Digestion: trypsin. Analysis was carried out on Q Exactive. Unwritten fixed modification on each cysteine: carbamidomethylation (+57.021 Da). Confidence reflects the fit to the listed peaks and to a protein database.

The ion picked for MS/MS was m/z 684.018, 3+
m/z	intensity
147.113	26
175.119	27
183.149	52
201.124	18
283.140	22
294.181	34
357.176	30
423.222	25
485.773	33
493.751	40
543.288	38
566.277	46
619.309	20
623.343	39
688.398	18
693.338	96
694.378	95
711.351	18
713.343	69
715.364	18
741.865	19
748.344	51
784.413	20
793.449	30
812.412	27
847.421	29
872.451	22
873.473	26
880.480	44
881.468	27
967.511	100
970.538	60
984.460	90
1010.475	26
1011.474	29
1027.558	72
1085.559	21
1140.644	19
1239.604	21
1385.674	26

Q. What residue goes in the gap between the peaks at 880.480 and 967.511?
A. Spacing 87.031 -> serine (S), residue mass 87.032.

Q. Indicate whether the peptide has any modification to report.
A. Affirmative: oxidation on M4.

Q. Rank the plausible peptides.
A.
1. HPAM(+15.99)LFVDGVSSVASLEFK, 99%

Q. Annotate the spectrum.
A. 147.113 -> y1 | 294.181 -> y2 | 423.222 -> y3 | 623.343 -> y5 | 694.378 -> y6 | 793.449 -> y7 | 880.480 -> y8 | 967.511 -> y9 | 566.277 -> b5 | 713.343 -> b6 | 357.176 -> b6^2+ | 812.412 -> b7 | 984.460 -> b9 | 784.413 -> a7 | 201.124 -> internal-SL

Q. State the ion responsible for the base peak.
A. The identity of the m/z 967.511 peak is y9: the last 9 residues (SSVASLEFK), charge 1+.